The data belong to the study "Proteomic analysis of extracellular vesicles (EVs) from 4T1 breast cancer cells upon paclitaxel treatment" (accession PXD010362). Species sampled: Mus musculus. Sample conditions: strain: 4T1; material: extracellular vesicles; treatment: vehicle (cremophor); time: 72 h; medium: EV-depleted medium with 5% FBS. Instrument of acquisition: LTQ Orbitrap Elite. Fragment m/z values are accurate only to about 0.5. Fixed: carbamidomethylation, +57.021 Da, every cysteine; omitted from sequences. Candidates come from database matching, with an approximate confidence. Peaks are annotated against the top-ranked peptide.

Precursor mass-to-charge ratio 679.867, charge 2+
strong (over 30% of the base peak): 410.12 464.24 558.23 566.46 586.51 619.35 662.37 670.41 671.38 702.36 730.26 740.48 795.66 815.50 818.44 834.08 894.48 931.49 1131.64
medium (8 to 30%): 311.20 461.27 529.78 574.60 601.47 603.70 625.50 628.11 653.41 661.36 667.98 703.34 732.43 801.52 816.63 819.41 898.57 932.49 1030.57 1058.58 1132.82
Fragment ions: 558.23: y4, 671.38: y5 +L, 818.44: y6 +F, 931.49: y7 +L, 1030.57: y8 +V, 1131.64: y9 +T, 566.46: y9^2+, 801.52: b7, 311.20: b3-H2O, 819.41: y6 iso1, 932.49: y7 iso1, 1132.82: y9 iso1
Proposed peptide: NITVLFLHCNK
Reliability: firm, 99%
Also possible: none in contention
Modifications: only the fixed ones; Elemental formula: C61H99N17O16S; Theoretical neutral mass: 1357.7176 Da; Protein match: Erbin (Erbin, Q80TH2); Protein positions: 346-356; Observed mass: 1357.719 Da; Order not shown by the fragments: N1-I2, H8-K11